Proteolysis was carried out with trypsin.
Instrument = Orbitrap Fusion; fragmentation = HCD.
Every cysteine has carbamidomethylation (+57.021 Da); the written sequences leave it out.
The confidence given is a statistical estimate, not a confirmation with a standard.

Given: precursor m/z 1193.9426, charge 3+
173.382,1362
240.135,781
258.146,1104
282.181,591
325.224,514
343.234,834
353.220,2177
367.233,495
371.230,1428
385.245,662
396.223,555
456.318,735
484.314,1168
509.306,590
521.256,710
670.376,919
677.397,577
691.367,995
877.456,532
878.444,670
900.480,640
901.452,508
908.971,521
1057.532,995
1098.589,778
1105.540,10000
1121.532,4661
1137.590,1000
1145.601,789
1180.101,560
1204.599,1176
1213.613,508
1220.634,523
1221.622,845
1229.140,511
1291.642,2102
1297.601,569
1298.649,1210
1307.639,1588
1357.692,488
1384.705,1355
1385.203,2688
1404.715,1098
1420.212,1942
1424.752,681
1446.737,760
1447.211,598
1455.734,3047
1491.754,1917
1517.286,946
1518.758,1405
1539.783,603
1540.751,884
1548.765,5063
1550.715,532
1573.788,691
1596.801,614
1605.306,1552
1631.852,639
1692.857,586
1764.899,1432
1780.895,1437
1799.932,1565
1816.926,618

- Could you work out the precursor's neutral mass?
  3578.806 Da, i.e. (m/z − 1.00728) × 3.

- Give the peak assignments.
  y5 521.256
y7 +GL 691.367
y8 +W 877.456
y10 +PM 1105.540
y11 +V 1204.599
y12 +S 1291.642
y13 +L 1404.715
y14 +N 1518.758
y15 +L 1631.852
y17 +PA 1799.932
y17 2+ 900.480
y23 2+ 1213.613
y25 2+ +GI 1298.649
y27 2+ +GN[Deamidated] 1384.705
y28 2+ +A 1420.212
y29 2+ +A 1455.734
y31 2+ +N[Deamidated]A 1548.765
y32 2+ +L 1605.306
b3 +AVS 258.146
b4 +L 371.230
b5 +L 484.314
b7 +N[Deamidated]A 670.376
b19 1780.895
b32 2+ 1573.788
y29-NH3 2+ 1447.211
y31-H2O 2+ 1539.783
y32-NH3 2+ 1596.801
b3-H2O 240.135
b4-H2O 353.220
b13-NH3 1137.590
b16-NH3 1446.737
b18-NH3 1692.857
b25-NH3 2+ 1180.101
b26-H2O 2+ 1229.140
a4 343.234
a5 456.318
int(PAL) 282.181
int(PALN) 396.223
int(PALNL) 509.306
y27 2+ iso1 1385.203

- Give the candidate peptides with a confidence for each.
  1. AVSLLN[Deamidated]AAAGN[Deamidated]GIAHTM[Oxidation]VAPALNLSVPMWGLSGTEK: probable, 85%

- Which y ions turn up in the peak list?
  y5, y7, y8, y10, y11, y12, y13, y14, y15, y17, y23, y25, y27, y28, y29, y31 and y32.

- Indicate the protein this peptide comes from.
  Uncharacterized protein (FEAC_24950, A0A0D8FU75), residues 127 to 162.

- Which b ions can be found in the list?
  b3, b4, b5, b7, b19 and b32.

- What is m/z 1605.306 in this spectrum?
  The peak at m/z 1605.306 belongs to y32 2+, i.e. the last 32 residues (LNAAAGNGIAHTMVAPALNLSVPMWGLSGTEK), charge 2+.